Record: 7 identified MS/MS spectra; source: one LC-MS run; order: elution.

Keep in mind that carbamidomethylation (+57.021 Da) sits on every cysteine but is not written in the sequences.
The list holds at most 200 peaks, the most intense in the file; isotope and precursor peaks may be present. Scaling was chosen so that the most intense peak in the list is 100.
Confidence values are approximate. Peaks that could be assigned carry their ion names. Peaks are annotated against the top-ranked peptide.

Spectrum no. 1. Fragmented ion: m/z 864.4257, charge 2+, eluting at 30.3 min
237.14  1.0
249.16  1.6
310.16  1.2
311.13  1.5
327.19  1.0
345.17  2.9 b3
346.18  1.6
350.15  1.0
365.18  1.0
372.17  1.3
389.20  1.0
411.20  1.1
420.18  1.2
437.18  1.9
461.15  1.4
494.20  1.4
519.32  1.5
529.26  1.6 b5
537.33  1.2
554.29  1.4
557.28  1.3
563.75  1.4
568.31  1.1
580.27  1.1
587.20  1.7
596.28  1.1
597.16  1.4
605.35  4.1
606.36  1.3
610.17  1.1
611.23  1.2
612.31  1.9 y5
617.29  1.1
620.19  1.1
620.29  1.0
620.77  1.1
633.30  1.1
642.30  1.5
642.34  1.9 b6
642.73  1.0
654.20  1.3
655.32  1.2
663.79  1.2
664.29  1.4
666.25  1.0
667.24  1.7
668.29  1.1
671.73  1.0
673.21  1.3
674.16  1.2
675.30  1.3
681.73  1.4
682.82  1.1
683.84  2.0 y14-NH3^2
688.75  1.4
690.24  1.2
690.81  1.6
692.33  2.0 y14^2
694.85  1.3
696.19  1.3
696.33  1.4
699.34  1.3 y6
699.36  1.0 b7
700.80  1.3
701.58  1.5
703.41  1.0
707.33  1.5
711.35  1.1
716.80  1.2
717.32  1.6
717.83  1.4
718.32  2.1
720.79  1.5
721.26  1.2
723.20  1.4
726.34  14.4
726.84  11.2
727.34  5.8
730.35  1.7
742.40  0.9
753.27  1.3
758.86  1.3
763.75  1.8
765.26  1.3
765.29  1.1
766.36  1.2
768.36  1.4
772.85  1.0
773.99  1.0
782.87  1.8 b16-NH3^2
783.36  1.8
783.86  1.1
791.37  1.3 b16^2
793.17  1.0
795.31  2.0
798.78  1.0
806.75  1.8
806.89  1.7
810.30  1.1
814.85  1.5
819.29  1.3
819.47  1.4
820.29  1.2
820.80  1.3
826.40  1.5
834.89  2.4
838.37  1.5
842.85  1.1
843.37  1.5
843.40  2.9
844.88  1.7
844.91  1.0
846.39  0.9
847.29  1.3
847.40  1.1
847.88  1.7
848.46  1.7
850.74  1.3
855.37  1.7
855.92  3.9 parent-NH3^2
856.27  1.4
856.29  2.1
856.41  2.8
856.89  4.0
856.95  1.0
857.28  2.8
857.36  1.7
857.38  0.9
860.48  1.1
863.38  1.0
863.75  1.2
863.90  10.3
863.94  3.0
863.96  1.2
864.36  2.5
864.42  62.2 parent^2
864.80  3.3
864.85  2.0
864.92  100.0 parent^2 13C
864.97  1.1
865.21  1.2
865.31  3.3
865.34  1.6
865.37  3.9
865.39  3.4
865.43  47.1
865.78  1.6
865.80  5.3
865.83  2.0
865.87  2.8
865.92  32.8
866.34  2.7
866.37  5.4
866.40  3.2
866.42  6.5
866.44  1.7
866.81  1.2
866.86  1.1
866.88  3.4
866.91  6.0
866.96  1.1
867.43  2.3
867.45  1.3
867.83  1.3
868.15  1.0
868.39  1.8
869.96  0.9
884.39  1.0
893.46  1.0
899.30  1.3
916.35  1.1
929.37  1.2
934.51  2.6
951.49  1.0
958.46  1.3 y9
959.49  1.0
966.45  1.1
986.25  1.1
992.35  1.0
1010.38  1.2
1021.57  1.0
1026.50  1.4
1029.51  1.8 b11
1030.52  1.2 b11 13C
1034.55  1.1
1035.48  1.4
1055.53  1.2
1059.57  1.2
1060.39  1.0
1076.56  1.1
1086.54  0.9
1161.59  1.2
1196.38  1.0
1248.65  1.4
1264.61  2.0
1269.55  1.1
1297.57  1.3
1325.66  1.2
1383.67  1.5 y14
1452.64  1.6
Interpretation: KTDPSLGATSASFNFGK
P(correct): 90%

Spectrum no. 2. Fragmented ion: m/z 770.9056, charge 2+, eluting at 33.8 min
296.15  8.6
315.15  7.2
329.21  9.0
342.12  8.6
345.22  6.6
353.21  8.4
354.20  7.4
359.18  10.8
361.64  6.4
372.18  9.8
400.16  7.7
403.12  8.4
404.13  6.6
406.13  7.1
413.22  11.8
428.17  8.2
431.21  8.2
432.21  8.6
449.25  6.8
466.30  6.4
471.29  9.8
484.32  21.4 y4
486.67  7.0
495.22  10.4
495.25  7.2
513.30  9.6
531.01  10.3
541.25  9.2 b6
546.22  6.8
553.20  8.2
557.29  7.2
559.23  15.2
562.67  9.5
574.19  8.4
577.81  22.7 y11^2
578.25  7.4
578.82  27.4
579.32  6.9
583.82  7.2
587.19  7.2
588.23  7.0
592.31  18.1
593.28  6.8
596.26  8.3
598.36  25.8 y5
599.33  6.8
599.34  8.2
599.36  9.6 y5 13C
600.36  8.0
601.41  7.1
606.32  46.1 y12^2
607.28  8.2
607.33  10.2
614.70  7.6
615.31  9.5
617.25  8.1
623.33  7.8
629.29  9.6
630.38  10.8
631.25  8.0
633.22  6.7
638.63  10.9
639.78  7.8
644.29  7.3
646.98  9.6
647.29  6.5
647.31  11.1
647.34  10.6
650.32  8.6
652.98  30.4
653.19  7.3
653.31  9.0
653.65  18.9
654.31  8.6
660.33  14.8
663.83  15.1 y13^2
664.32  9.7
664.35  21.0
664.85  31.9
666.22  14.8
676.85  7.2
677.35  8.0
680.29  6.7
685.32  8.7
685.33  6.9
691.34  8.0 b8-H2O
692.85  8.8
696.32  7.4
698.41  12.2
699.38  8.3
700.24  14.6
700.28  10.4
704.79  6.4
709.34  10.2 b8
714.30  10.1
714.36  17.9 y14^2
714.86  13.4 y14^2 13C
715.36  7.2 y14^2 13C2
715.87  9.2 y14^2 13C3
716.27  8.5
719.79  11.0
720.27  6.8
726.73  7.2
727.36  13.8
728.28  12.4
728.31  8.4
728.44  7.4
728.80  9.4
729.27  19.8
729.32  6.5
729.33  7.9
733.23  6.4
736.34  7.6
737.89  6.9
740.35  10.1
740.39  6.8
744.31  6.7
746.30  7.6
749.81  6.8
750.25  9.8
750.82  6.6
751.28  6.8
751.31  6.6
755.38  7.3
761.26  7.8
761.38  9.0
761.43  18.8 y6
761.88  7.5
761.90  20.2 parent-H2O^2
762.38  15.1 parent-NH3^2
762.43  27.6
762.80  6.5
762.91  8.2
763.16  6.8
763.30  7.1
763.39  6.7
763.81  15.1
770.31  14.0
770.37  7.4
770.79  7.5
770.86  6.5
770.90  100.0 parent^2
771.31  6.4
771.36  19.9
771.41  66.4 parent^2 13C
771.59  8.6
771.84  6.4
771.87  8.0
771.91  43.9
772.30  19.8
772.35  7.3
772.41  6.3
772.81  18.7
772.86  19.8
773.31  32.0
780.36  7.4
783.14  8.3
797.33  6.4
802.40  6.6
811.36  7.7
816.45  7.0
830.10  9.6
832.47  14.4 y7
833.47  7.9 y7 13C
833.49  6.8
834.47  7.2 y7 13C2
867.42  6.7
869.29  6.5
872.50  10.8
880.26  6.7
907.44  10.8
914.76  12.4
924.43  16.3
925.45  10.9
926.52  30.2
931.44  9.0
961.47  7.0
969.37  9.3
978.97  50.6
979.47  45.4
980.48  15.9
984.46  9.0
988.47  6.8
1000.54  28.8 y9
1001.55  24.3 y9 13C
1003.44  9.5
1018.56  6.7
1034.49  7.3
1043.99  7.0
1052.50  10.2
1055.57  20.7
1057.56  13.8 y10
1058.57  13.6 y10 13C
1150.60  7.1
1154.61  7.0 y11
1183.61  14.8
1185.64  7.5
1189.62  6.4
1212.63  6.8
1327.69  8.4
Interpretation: ITDGPGPAAYNPVLR
P(correct): 99%
Likely co-fragmented peptide: AVSVQEDLVQVQPK, 2+, precursor 770.41. Ions: 471.29 is y4; 599.34 is y5; 698.41 is y6; 729.33 is b7; 926.52 is y8; 1055.57 is y9; 1183.61 is y10

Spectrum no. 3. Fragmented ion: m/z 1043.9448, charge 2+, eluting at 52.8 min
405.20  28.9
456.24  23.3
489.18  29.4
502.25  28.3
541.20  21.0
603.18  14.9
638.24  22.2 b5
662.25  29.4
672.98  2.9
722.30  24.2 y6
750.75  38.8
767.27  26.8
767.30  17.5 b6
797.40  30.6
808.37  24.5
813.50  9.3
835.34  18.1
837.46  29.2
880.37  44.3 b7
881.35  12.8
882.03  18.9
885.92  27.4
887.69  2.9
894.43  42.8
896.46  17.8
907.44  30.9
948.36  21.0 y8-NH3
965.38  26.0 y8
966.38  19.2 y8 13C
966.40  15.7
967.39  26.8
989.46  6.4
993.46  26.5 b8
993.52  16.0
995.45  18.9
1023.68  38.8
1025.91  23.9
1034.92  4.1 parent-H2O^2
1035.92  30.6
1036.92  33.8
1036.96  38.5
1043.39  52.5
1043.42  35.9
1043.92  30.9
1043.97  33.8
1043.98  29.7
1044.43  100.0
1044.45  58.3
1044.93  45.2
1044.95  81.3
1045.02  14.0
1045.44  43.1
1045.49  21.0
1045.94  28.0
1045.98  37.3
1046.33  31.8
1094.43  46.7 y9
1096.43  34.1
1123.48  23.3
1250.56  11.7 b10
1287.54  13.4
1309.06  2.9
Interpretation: FMEETELLEQDEESAMR
P(correct): 90%

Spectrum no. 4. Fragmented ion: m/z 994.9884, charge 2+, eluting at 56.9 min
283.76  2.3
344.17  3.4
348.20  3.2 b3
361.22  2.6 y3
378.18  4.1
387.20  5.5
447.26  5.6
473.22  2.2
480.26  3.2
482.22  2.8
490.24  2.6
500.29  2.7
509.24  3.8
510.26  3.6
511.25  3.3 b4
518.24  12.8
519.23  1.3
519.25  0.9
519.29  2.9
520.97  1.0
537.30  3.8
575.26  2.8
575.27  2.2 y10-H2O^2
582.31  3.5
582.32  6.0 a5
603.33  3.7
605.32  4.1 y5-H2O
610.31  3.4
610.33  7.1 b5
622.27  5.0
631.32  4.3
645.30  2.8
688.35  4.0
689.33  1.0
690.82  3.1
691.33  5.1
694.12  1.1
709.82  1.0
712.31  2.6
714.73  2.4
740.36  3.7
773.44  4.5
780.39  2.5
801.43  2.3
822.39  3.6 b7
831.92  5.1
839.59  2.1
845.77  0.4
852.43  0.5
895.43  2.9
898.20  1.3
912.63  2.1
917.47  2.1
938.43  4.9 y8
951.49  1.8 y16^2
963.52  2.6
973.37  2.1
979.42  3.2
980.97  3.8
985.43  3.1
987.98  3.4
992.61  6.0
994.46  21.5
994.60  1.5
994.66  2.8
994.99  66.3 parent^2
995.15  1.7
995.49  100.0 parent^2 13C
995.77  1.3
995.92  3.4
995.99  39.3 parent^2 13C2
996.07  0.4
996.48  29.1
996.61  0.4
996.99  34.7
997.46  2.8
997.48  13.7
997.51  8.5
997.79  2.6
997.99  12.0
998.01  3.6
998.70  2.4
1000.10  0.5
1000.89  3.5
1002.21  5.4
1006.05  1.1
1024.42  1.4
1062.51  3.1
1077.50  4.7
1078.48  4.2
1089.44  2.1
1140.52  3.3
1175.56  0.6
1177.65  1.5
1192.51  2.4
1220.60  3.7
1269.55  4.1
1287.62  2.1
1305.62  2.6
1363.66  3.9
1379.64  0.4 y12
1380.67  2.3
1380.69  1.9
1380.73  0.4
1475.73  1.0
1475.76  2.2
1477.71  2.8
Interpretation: SLFYVPDTKPSMFDVSR
P(correct): 90%

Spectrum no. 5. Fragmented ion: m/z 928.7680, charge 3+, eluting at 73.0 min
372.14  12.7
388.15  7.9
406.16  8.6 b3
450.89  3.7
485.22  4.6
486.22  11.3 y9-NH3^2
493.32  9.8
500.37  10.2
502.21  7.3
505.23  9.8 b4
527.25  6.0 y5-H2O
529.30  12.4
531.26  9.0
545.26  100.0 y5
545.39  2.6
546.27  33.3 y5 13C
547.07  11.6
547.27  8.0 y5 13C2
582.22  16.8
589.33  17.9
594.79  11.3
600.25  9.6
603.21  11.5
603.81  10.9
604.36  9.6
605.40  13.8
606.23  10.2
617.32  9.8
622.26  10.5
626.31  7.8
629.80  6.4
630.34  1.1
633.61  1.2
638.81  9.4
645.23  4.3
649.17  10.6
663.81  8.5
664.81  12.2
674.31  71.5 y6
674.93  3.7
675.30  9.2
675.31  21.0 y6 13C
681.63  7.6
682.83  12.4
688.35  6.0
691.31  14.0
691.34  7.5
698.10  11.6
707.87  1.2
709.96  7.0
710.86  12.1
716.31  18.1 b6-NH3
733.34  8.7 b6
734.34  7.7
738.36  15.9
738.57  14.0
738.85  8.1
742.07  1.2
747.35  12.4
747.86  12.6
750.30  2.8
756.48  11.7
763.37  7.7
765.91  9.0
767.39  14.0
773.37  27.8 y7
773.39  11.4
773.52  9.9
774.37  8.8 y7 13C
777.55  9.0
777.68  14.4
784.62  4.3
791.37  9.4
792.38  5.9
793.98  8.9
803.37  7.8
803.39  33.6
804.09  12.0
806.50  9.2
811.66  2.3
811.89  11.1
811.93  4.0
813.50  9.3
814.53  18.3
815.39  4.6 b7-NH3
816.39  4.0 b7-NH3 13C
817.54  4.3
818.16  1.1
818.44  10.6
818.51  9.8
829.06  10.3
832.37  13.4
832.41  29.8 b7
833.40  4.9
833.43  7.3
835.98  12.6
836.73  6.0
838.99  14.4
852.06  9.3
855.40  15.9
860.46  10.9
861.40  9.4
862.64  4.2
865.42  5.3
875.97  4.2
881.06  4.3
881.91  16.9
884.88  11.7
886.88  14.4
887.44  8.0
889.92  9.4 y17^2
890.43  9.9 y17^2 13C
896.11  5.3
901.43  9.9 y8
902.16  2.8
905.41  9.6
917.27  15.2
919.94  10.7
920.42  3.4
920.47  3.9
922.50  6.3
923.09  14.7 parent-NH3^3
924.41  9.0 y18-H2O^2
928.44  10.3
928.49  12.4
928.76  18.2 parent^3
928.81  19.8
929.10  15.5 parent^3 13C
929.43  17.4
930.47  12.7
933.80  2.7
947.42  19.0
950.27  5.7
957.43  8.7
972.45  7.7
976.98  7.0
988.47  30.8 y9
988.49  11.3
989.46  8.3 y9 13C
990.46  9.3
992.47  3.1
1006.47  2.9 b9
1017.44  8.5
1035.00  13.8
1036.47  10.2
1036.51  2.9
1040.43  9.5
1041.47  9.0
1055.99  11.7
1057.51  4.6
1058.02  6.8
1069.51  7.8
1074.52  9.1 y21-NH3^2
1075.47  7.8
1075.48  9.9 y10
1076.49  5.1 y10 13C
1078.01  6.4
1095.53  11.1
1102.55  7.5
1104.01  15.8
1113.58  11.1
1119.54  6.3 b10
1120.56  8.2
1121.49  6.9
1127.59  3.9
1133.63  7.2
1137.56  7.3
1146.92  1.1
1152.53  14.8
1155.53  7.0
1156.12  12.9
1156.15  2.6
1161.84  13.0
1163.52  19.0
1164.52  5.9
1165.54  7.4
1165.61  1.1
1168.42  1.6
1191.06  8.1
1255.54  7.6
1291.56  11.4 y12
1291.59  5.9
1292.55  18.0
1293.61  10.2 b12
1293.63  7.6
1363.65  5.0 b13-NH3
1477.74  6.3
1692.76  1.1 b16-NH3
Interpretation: QNYVDLVSSLSSSLESSSQVEPGTDR
P(correct): 90%

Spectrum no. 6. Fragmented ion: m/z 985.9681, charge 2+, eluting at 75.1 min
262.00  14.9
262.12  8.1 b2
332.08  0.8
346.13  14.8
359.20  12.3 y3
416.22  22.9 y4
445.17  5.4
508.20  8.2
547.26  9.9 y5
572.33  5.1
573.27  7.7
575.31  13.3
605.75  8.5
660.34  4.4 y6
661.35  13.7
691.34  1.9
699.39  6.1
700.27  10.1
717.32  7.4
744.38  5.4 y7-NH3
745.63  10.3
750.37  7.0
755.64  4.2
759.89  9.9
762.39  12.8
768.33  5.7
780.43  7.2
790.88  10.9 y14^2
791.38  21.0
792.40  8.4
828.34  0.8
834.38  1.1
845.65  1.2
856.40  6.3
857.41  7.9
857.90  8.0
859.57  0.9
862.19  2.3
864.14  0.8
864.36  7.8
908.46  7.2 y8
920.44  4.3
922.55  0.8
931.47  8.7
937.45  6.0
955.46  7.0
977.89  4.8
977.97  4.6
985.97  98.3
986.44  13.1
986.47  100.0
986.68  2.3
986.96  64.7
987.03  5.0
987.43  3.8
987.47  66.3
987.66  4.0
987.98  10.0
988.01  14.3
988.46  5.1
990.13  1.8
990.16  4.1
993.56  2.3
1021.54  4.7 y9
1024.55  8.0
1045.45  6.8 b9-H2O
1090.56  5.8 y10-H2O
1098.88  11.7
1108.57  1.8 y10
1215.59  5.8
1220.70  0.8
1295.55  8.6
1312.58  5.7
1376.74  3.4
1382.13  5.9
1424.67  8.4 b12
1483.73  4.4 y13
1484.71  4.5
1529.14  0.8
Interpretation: FNEPLDM(+15.99)SLFTLMGSPR
P(correct): 99%

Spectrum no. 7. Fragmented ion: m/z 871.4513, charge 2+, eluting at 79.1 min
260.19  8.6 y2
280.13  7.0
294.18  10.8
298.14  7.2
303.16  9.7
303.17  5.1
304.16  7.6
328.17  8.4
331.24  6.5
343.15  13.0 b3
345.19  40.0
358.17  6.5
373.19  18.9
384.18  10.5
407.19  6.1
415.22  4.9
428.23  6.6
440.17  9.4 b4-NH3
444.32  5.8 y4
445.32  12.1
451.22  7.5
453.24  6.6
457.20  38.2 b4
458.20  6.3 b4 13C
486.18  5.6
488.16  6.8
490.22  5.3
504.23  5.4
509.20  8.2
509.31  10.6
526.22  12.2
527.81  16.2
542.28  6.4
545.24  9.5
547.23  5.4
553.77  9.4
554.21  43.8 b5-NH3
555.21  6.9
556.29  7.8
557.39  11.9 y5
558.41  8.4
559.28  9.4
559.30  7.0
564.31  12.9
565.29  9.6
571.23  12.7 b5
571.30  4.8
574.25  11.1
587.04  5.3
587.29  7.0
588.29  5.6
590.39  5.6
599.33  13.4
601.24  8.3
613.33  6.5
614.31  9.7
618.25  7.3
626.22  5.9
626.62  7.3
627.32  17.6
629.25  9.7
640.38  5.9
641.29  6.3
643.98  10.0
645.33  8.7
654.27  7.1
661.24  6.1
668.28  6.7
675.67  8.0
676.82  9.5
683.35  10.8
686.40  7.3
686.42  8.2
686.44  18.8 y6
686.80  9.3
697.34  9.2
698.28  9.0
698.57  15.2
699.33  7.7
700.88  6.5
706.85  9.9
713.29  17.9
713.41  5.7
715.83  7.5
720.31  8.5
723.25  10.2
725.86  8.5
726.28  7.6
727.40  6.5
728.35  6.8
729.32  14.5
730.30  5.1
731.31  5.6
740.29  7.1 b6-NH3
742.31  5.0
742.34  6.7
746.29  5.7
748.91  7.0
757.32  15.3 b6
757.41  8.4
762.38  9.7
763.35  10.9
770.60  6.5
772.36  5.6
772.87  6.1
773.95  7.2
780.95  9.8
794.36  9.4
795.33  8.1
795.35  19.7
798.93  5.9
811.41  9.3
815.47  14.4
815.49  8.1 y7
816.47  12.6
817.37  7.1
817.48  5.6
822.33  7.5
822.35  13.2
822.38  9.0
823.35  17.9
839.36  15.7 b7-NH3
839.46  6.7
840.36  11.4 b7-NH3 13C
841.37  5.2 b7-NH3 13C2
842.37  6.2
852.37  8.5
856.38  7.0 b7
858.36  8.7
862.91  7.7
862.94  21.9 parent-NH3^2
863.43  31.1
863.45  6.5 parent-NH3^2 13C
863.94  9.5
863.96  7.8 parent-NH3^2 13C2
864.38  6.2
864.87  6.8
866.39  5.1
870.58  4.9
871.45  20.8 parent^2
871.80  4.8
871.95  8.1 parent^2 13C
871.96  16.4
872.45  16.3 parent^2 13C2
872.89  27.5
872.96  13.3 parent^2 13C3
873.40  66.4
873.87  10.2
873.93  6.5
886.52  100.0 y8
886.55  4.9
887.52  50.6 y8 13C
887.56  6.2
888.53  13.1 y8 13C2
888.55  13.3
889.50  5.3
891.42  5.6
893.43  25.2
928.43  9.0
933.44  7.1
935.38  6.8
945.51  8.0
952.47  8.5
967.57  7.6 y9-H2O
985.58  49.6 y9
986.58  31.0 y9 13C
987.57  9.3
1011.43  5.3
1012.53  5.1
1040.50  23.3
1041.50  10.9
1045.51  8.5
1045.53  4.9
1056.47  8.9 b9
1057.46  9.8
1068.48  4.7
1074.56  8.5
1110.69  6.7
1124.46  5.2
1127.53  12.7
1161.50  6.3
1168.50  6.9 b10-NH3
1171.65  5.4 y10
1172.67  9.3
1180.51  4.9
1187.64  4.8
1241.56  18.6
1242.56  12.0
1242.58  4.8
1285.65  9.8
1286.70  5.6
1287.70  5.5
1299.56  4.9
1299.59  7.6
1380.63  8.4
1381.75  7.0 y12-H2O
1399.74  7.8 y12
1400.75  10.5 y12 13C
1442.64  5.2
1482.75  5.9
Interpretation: NDLNNWVAEEILAIK
P(correct): 99%

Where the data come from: Sample details: organism: Macaca fascicularis; material: sperm. The protein sample was treated with trypsin for digestion. The measurements were made on timsTOF Pro.